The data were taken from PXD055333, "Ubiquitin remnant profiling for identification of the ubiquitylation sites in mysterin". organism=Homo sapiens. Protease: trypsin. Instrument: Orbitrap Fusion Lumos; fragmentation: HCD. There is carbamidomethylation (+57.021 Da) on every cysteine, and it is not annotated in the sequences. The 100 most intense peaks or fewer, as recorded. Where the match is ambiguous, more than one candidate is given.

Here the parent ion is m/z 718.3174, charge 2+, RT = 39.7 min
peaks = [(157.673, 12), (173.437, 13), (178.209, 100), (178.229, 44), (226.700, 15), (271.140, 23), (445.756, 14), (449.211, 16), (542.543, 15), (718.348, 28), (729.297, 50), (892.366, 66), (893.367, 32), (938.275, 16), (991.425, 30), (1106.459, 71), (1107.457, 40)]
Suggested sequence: SK[GG]DVYGYSSCR
Estimated probability: 0.90
Other possibilities: none found
Mods: a diglycine remnant of ubiquitin on K2
Formula: C59H90N18O22S
Theoretical neutral mass: 1434.6198 Da
Mass error: +0.3 ppm
Bond coverage: 4 of 10
Protein match: Coiled-coil domain-containing protein 71L (CCDC71L, Q8N9Z2)
Order taken from the database: S1-K2, G6-R11
What each peak is:
ion	m/z
y6	729.30
y7	892.37
y8	991.43
y9	1106.46
y7 13C	893.37
y9 13C	1107.46